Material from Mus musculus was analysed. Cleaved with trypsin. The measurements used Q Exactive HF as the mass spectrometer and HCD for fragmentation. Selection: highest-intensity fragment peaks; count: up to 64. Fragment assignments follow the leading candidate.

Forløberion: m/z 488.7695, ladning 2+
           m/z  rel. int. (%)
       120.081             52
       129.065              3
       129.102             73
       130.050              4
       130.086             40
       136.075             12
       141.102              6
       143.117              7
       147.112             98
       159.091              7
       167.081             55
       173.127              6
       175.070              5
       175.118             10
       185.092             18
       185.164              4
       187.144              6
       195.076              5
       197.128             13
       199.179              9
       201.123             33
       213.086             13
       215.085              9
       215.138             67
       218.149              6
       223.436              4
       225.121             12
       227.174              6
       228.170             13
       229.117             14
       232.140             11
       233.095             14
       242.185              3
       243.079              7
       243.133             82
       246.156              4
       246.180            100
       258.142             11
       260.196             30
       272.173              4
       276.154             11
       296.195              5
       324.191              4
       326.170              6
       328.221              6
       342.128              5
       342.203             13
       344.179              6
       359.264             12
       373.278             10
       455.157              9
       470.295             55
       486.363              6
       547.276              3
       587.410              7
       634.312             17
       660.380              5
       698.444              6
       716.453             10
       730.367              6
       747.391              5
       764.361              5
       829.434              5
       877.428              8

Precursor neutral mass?
975.524 Da, from (m/z − 1.00728) × 2.

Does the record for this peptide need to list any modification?
None to report.

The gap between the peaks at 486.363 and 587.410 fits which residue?
gap=101.047; residue=threonine (T); residue mass=101.048

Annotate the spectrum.
147.112,y_1
260.196,y_2
373.278,y_3
486.363,y_4
587.410,y_5
716.453,y_6
129.102,y_1-H2O
130.086,y_1-NH3
242.185,y_2-H2O
698.444,y_6-H2O
243.079,b_2-H2O
233.095,a_2
326.170,int ETL-H2O
328.221,int TLI
344.179,int ETL

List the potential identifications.
EMETLILK, probability 0.99